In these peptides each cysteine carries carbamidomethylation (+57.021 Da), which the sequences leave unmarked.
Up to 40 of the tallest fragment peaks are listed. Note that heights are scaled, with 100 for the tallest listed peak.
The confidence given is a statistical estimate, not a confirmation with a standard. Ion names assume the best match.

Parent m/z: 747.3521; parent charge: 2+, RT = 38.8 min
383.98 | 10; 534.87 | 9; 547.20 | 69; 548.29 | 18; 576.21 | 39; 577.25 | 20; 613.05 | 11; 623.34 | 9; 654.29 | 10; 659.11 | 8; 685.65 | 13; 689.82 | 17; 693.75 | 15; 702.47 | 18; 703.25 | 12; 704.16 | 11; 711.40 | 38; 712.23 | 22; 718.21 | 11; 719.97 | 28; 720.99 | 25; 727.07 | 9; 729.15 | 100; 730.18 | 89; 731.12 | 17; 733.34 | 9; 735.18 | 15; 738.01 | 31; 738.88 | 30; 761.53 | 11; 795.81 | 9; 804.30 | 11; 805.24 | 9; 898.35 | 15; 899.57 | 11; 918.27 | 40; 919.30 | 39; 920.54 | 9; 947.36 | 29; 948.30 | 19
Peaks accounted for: 547.20: b4; 918.27: b7; 576.21: y6; 738.01: prec-H2O 2+; 947.36: y9; 948.30: y9 isotope; 548.29: b4 isotope; 804.30: b6; 733.34: b5
Sequence: RFQDWANPGSMGK (prob. 90%)
Modifications: none
Calculated monoisotopic mass: 1492.6881 Da
Bond coverage: 4 of 12
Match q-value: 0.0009
Order taken from the database: R1-D4, P8-K13

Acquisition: Digestion was done with trypsin. The fragmentation method was CID. Fragment masses are of low resolution, good to about 0.5 m/z.